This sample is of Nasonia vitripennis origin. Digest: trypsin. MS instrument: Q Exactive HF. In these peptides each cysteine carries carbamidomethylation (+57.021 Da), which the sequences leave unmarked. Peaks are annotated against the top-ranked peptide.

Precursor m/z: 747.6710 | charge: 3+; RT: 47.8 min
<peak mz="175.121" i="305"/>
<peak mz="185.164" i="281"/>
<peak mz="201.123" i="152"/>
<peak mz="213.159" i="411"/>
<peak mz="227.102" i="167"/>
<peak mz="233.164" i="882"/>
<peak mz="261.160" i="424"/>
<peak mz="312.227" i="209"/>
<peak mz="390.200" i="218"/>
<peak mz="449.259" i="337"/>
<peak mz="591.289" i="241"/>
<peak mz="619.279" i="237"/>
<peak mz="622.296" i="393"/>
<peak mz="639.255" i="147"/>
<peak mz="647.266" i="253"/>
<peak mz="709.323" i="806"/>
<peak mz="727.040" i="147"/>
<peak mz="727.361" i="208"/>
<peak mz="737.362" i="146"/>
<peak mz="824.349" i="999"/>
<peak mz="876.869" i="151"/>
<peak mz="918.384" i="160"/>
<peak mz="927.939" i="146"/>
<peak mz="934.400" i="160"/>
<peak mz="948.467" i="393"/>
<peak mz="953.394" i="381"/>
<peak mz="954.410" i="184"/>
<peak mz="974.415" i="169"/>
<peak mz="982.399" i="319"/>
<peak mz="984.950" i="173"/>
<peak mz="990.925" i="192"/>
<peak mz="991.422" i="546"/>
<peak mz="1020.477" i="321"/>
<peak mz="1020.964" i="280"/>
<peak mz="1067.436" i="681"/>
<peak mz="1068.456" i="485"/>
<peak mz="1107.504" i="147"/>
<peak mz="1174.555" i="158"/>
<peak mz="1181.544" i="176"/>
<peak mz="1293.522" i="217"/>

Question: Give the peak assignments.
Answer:
  175.121 y1
  622.296 y5
  709.323 y6
  824.349 y7
  953.394 y8
  1067.436 y9
  1293.522 y11
  647.266 y11^2
  876.869 y15^2
  990.925 y17^2
  261.160 b2
  390.200 b3
  948.467 b8
  1174.555 b10
  982.399 y17-NH3^2
  233.164 a2
  227.102 int(PE)

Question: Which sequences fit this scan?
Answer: LFEVKDESPENEDSGNFER
Probability: 0.99
Close rivals: none in contention

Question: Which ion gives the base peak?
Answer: m/z: 824.349 | Ion: y7 | Description: the last 7 residues (DSGNFER), charge 1+

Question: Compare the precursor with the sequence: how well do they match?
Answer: The theoretical value, m/z 747.6696, yields a relative error of +1.9 ppm.

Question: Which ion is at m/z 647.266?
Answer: The signal at m/z 647.266 is annotated y11^2: the last 11 residues (PENEDSGNFER), charge 2+.

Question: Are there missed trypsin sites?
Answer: 1 altogether: after K5.